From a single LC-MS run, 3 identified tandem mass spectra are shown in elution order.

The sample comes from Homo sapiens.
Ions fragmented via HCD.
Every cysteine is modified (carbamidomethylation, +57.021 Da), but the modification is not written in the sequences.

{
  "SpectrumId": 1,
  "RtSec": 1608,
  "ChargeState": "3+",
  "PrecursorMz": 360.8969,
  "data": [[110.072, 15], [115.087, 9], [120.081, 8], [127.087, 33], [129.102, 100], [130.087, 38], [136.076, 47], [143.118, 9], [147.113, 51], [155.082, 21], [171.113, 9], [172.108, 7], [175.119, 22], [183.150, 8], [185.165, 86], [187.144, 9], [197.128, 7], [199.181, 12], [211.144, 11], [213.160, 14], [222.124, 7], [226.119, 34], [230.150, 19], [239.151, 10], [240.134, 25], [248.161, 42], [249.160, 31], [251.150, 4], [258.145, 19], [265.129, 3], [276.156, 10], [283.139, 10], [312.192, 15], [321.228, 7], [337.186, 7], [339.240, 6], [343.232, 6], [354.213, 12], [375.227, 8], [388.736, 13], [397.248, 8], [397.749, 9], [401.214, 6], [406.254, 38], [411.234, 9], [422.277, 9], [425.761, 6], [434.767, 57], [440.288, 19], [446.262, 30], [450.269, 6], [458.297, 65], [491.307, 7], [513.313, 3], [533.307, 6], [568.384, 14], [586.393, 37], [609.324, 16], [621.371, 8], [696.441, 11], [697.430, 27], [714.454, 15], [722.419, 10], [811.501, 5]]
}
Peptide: VLGPQKPLTK
How sure: near certain, 99%
Modifications: none | Error: -1.3 ppm | From protein: Uncharacterized protein C11orf42 (C11orf42, Q8N5U0) | Order taken from the database: P7-L8
Fragment annotation: 147.113 [y1+], 248.161 [y2+], 458.297 [y4+], 586.393 [y5+], 714.454 [y6+], 811.501 [y7+], 406.254 [y7++], 434.767 [y8++], 491.307 [y9++], 213.160 [b2+], 129.102 [y1-H2O+], 130.087 [y1-NH3+], 230.150 [y2-H2O+], 343.232 [y3-H2O+], 440.288 [y4-H2O+], 568.384 [y5-H2O+], 696.441 [y6-H2O+], 697.430 [y6-NH3+], 397.248 [y7-H2O++], 425.761 [y8-H2O++], 185.165 [a2+], 127.087 [int GP-CO], 143.118 [int LG-CO], 155.082 [int GP], 171.113 [int LG], 183.150 [int PL-CO], 211.144 [int PL], 226.119 [int PQ], 283.139 [int GPQ], 312.192 [int PLT], 339.240 [int KPL], 354.213 [int PQK], 411.234 [int GPQK]

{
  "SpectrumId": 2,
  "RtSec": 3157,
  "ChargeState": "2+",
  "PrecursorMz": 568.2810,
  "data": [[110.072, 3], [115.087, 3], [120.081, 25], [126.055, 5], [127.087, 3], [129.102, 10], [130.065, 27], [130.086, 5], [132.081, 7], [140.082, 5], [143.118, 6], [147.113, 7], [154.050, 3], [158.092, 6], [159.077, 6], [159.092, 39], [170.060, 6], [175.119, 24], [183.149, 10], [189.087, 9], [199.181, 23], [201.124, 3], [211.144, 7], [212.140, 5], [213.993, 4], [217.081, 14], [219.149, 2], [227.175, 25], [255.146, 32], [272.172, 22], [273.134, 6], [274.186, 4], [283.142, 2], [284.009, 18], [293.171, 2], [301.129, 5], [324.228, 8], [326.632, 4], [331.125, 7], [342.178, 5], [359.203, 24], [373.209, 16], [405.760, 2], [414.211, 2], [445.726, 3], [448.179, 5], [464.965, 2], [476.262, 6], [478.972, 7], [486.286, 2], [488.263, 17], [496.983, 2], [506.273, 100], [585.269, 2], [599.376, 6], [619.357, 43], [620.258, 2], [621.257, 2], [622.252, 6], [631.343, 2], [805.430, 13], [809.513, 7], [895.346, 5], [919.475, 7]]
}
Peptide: SENWLFSPR
How sure: near certain, 99%
Modifications: none | Error: +1.4 ppm | From protein: Uncharacterized protein C11orf42 (C11orf42, Q8N5U0) | Order taken from the database: S1-E2
Fragment annotation: 175.119 [y1+], 272.172 [y2+], 359.203 [y3+], 506.273 [y4+], 619.357 [y5+], 805.430 [y6+], 919.475 [y7+], 217.081 [b2+], 331.125 [b3+], 158.092 [y1-NH3+], 255.146 [y2-NH3+], 342.178 [y3-NH3+], 488.263 [y4-H2O+], 189.087 [a2+], 273.134 [int NW-CO], 301.129 [int NW], 414.211 [int NWL], 120.081 [immonium F], 159.092 [immonium W]

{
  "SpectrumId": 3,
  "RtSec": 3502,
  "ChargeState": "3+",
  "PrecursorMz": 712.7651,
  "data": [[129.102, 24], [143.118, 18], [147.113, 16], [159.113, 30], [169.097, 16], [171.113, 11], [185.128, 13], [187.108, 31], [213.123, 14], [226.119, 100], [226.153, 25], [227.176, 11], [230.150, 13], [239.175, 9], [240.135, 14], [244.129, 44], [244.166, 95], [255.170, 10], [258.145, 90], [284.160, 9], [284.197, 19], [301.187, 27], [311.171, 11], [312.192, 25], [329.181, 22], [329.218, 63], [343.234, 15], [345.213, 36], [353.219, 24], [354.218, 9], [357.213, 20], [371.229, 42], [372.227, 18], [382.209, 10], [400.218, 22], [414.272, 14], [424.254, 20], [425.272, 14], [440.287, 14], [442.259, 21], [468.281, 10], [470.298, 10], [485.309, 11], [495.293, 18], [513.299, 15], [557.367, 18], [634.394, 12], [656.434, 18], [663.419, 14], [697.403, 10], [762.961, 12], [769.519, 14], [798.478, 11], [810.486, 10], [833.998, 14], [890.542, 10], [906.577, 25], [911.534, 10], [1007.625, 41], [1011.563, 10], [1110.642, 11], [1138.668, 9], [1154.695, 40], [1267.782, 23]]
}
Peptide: VSGLLAASGLLFTHLVVLTPK
How sure: near certain, 99%
Modifications: none | Error: +0.8 ppm | From protein: Galactosylgalactosylxylosylprotein 3-beta-glucuronosyltransferase 3 (B3GAT3, O94766) | Order taken from the database: V1-S2, S8-L10, V17-L18
Fragment annotation: 147.113 [y1+], 244.166 [y2+], 345.213 [y3+], 557.367 [y5+], 656.434 [y6+], 769.519 [y7+], 906.577 [y8+], 1007.625 [y9+], 1154.695 [y10+], 1267.782 [y11+], 634.394 [y11++], 762.961 [y14++], 798.478 [y15++], 833.998 [y16++], 890.542 [y17++], 187.108 [b2+], 244.129 [b3+], 357.213 [b4+], 470.298 [b5+], 129.102 [y1-H2O+], 226.153 [y2-H2O+], 440.287 [y4-H2O+], 169.097 [b2-H2O+], 226.119 [b3-H2O+], 159.113 [a2+], 329.218 [a4+], 143.118 [int GL-CO], 171.113 [int GL], 185.128 [int LA], 227.176 [int LL], 240.135 [int SGL-H2O], 258.145 [int SGL], 284.197 [int GLL], 312.192 [int LTP], 329.181 [int ASGL], 371.229 [int SGLL]